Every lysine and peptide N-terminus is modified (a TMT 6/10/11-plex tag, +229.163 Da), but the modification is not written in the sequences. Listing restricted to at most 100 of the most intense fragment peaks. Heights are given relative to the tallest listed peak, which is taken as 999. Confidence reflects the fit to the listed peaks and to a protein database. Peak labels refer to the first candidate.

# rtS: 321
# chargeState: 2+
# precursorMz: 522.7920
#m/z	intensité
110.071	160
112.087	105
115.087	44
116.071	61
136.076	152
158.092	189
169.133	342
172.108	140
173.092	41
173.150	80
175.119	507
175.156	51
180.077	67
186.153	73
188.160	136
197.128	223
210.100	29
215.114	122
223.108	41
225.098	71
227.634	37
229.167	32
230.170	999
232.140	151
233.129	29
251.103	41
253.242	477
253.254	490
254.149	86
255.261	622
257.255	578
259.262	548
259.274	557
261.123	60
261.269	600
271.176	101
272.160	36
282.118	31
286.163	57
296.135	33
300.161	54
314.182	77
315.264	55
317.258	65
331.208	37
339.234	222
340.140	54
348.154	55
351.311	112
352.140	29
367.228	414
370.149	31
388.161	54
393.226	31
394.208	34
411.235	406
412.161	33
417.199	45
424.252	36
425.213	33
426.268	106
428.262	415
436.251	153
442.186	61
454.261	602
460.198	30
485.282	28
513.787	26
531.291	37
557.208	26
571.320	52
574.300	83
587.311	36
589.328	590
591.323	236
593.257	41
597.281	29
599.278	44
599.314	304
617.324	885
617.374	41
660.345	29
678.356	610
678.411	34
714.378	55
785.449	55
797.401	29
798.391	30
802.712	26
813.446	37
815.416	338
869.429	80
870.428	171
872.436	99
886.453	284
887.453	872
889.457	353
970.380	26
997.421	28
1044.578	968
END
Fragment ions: {"immonium H": 110.071, "immonium R-NH3": 112.087, "immonium Y": 136.076, "y1-NH3": 158.092, "y1": 175.119, "y2-NH3": 215.114, "tag ion": 230.170, "y2": 232.140, "internal PVG": 254.149, "y3-NH3": 314.182, "y3": 331.208, "a1": 339.234, "internal SYP": 348.154, "b1": 367.228, "y4-NH3": 411.235, "a2": 426.268, "y4": 428.262, "b2-H2O": 436.251, "b2": 454.261, "precursor-H2O++": 513.787, "y5-NH3": 574.300, "a3": 589.328, "y5": 591.323, "b3-H2O": 599.314, "b3": 617.324, "y6-H2O": 660.345, "y6": 678.356, "b4": 714.378, "a5": 785.449, "b5": 813.446, "precursor": 1044.578}
Likeliest peptide: HSYPVGR (0.99)
Modifications: only the fixed ones
Calculated monoisotopic mass: 1043.5715 Da
Precursor error: -2.0 ppm
Intensity explained: 49%
Observed mass: 1043.569 Da

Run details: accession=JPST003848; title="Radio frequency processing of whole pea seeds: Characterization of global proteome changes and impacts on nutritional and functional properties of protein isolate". The sample is from Lathyrus oleraceus subsp. oleraceus. Conditions of this sample: material: seed protein isolate. Protease used: trypsin. Acquisition was done on Q Exactive.